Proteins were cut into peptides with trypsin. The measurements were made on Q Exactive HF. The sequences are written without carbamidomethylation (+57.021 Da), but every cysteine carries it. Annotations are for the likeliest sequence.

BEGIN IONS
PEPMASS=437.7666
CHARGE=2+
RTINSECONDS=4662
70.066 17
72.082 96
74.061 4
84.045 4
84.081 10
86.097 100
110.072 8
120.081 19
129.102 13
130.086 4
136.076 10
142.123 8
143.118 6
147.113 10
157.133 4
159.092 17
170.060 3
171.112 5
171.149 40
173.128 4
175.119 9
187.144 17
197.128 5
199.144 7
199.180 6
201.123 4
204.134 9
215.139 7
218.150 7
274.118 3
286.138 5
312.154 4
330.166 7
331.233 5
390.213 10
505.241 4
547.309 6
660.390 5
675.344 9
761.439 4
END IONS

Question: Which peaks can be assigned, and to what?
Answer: 74.06 -> immonium T; 84.05 -> immonium E-H2O; 84.08 -> immonium K-NH3; 86.10 -> immonium L/I; 129.10 -> y_1-H2O; 130.09 -> y_1-NH3; 147.11 -> y_1; 187.14 -> a_2; 197.13 -> b_2-H2O; 201.12 -> y_2-NH3; 215.14 -> b_2; 218.15 -> y_2; 312.15 -> internal LSE-H2O; 330.17 -> internal LSE; 331.23 -> y_3; 547.31 -> y_5; 660.39 -> y_6; 761.44 -> y_7

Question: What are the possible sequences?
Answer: {"LTLSEIAK": "99%"}

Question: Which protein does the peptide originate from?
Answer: Pyrophosphate--fructose 6-phosphate 1-phosphotransferase subunit alpha (LOC100800863, I1KKN7), residues 296 to 303 (shared; other genes: 1).